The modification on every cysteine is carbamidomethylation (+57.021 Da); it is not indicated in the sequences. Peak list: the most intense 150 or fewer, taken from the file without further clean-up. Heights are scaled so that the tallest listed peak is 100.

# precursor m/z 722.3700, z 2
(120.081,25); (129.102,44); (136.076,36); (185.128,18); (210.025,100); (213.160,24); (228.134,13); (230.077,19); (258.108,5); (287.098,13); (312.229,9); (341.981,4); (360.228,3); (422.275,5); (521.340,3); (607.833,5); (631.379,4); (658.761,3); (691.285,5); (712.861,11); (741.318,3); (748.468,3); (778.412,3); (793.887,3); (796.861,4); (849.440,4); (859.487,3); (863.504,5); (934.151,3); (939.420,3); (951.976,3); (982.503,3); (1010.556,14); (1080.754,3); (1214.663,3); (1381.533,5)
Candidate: NDGFFDNLVFKK
P(correct): 99%
Modifications: none | Formula: C68H98N16O19 | Share of listed intensity explained: 34% | Species: Caenorhabditis elegans | Order not shown by the fragments: N1-D2, N7-L8, F10-K12
Peak identities:
ion	m/z
imm F	120.08
y1-H2O	129.10
b2	230.08
b3	287.10
int LVF	360.23
y3	422.28
y4	521.34
y10^2+	607.83
y6	748.47
y7	863.50
y8	1010.56
y10	1214.66

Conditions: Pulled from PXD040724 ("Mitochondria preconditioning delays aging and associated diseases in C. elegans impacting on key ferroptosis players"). The biological material was derived from Caenorhabditis elegans. Experimental condition: material: whole worms; extract: tryptic digest of worm lysate. Peptides were generated by digestion with trypsin. Run on Q Exactive.